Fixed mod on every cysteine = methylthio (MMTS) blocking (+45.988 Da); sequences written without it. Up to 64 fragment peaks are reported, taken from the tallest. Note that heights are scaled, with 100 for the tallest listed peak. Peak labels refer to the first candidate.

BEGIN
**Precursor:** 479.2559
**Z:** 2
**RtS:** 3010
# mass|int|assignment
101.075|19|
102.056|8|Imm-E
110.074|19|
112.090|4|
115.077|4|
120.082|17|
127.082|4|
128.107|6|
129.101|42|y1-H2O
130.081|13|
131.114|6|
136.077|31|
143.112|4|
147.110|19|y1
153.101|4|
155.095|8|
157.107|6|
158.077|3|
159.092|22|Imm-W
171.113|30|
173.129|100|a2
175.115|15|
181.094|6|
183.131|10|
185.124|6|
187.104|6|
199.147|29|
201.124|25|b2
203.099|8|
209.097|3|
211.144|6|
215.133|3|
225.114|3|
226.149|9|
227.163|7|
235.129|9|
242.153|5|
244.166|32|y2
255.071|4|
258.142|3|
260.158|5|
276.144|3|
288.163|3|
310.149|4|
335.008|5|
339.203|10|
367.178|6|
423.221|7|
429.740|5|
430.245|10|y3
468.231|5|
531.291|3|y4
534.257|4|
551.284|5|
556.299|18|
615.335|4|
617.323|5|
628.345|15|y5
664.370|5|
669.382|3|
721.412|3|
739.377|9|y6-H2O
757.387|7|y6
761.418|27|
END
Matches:
1) TVEPTWPK	99%
Mods: none
Elemental formula: C45H68N10O13
Precursor mass error: +0.5 ppm
Matched intensity: 40%
Bonds covered: 6 of 7
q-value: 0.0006
Order not fixed by the main ion series: T1-V2

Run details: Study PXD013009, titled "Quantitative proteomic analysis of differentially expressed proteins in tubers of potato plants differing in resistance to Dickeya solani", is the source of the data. The sample was obtained from Solanum tuberosum. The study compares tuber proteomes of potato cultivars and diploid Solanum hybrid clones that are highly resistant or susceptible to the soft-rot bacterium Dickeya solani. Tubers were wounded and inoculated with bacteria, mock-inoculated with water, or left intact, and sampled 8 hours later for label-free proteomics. Sample conditions: material: tuber tissue. The digest was prepared with trypsin. Measured on Q Exactive.